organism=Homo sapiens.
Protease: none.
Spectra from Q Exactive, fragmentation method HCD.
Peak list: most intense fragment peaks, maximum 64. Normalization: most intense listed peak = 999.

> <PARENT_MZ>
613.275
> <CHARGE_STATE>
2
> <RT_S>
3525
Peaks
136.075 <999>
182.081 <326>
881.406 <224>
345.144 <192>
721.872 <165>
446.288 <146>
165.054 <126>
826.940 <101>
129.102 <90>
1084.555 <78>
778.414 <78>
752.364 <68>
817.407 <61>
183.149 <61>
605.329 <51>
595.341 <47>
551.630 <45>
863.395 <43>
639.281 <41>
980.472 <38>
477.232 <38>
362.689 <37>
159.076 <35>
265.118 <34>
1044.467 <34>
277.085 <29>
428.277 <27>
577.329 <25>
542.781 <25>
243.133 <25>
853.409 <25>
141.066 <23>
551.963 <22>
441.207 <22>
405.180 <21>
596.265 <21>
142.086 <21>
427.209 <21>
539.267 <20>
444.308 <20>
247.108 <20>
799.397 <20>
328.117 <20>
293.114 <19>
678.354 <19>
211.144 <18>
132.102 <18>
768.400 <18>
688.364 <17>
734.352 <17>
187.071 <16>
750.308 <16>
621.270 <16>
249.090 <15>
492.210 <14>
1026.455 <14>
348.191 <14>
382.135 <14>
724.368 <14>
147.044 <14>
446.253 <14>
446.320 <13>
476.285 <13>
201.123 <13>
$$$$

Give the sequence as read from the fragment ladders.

Precursor m/z = 613.275, charge = 2+, neutral mass = 1224.535 Da.

b series read N-terminus first; origin at a proton (1.007):
b2 277.085: +276.078 = a gap that may be E + M(+15.99) (this step gives no order)
b3 405.180: +128.095 = K
b4 492.210: +87.030 = S
b5 639.281: +147.071 = F
b6 752.364: +113.083 = L/I
b7 881.406: +129.042 = E
b8 1044.467: +163.061 = Y
Delta mass, final b ion to full peptide (MH+ minus water): 163.07 = Y

What the steps support is [gap 276.078]KSFLEYY; they leave the rest open. Any L could be I.

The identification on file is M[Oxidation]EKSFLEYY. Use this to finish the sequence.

276.078: M[Oxidation]E, 276.078 by calculation
Total: 1224.537 Da calculated, 1224.535 Da from the precursor.

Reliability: secure, 99%
Interpreted peaks:
immonium Y	136.075
y1	182.081
int. LE	243.133
a2	249.090
int. EY-28	265.118
b2	277.085
int. EY	293.114
y2	345.144
int. SFL	348.191
b3	405.180
b7^2	441.207
int. KSFL	476.285
int. SFLE	477.232
b4	492.210
b5-18	621.270
b5	639.281
b6-64	688.364
a6	724.368
b6	752.364
b7-64	817.407
a7	853.409
b7-18	863.395
b7	881.406
b8-64	980.472
b8-18	1026.455
b8	1044.467